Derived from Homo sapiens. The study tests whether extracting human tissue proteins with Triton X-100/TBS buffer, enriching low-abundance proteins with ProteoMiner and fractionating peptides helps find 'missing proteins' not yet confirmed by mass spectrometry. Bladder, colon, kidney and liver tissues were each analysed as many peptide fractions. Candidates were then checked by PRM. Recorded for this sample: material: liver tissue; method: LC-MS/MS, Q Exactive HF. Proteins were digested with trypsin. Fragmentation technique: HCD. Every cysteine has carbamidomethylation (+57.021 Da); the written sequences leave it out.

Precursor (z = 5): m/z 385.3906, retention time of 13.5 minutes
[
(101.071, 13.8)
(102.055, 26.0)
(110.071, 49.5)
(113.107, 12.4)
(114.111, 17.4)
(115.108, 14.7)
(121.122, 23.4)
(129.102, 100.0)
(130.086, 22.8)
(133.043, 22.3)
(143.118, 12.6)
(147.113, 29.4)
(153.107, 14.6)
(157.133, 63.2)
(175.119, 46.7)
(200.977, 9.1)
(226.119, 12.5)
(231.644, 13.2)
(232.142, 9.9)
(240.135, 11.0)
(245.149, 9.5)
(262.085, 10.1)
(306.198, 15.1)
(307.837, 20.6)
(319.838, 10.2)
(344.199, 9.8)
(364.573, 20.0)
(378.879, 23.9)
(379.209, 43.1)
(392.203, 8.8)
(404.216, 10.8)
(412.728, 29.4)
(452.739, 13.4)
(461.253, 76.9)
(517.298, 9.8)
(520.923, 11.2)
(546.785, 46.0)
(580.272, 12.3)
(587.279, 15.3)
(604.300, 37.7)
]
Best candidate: AICENKN[Deamidated]GNPHRENLR, probability 0.90
PTMs: deamidation on N7
Chemical formula: C77H127N29O27S
Matched intensity: 48%
Cleavages seen: 7 of 15
Protein match: Angiogenin (ANG, P03950)
Protein positions: 79-94
Organism: Homo sapiens
Precursor neutral mass: 1921.917 Da
Order not fixed by the main ion series: A1-I2, C3-K6, G8-N9, R12-L15
Ion assignments:
102.055 immonium E
110.071 immonium H
133.043 immonium C(cam)
157.133 a2
175.119 y1
307.837 y7^3
344.199 y5^2
404.216 y6-NH3^2
412.728 y6^2
452.739 y7-NH3^2
461.253 y7^2
546.785 y9^2
580.272 y14^3
604.300 y10^2